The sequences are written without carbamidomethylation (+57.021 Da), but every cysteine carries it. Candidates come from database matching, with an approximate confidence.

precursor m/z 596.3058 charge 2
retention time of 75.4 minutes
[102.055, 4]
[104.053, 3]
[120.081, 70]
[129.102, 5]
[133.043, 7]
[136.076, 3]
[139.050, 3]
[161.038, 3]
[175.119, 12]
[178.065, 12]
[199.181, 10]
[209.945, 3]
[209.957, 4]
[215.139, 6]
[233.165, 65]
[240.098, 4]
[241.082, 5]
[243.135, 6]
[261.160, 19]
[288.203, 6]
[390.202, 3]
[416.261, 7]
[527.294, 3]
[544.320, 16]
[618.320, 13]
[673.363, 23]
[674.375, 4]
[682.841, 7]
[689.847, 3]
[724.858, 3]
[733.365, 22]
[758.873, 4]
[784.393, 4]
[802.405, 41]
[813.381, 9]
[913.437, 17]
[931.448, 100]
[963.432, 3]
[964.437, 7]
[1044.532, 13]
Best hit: FLEEEQQLR (70%); FLQ[Deamidated]EEQQLR (20%)
Neutral mass: 1190.597 Da
Peak annotations (best match): 931.448 -> y7, 120.081 -> immonium F, 233.165 -> a2, 802.405 -> y6, 673.363 -> y5, 261.160 -> b2, 913.437 -> y7-H2O, 544.320 -> y4, 1044.532 -> y8, 175.119 -> y1, 416.261 -> y3, 243.135 -> internal LE, 288.203 -> y2, 215.139 -> internal LE-CO, 102.055 -> immonium E, 784.393 -> y6-H2O, 527.294 -> y4-NH3, 390.202 -> b3

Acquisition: Species sampled: Homo sapiens. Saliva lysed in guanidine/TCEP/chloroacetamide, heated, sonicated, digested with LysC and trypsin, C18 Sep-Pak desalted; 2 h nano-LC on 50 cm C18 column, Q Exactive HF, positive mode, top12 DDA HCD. Sample details: material: stimulated saliva; extract: LysC and trypsin digest; method: nano-LC C18 reversed phase, Q Exactive HF, top12 DDA HCD. Digest: trypsin. Precursors were fragmented using HCD.